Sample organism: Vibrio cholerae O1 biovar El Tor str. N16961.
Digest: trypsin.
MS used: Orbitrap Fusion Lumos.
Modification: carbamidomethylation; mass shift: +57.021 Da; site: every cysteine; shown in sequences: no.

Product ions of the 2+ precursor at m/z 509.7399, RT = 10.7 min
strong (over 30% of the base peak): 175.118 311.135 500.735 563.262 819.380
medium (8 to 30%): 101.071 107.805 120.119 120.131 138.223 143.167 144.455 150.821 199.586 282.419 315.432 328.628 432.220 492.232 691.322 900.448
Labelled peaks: 175.118 is y1 | 432.220 is y3 | 563.262 is y4 | 691.322 is y5 | 819.380 is y6 | 311.135 is b3-NH3 | 101.071 is a1 | 500.735 is precursor-H2O 2+
Hits:
1) QAQQMQER	99%
PTMs: none | Chemical formula: C39H67N15O15S | Bonds covered: 5 of 7 | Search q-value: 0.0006 | Protein match: Nucleoid-associated protein VC_1055 (VC_1055, Q9KT50) | Position in protein: 13-20 | Organism: Vibrio cholerae | Precursor neutral mass: 1017.465 Da | Residues whose order the peaks leave open: Q1-A2, Q6-E7